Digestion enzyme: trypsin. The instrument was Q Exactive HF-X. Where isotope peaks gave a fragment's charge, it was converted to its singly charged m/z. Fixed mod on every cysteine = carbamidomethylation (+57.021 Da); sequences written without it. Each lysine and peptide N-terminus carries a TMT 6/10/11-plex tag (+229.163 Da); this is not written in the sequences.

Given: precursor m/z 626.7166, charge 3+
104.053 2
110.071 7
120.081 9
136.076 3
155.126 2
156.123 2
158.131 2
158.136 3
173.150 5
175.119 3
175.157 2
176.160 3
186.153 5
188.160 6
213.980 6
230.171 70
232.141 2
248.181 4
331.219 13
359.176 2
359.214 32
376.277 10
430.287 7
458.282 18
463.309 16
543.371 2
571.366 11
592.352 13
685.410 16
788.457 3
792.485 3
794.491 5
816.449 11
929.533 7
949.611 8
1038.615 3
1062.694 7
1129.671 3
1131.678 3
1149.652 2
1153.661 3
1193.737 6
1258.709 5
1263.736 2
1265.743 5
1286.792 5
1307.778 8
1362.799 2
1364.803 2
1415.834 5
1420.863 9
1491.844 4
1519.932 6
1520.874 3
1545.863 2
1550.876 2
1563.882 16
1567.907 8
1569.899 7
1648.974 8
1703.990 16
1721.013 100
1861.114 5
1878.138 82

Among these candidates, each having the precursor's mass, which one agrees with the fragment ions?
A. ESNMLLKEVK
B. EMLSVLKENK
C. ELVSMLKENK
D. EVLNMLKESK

It is D, EVLNMLKESK.

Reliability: 99%
Identified fragments:
104.053 → Imm-M
230.171 → cleaved tag
331.219 → a1
359.176 → internal LNM
359.214 → b1
376.277 → y1
430.287 → a2
458.282 → b2
463.309 → y2
543.371 → a3
571.366 → b3
592.352 → y3
685.410 → b4
788.457 → a5
816.449 → b5
929.533 → b6
949.611 → y4
1062.694 → y5
1193.737 → y6
1286.792 → b7
1307.778 → y7
1415.834 → b8
1420.863 → y8
1519.932 → y9
1878.138 → p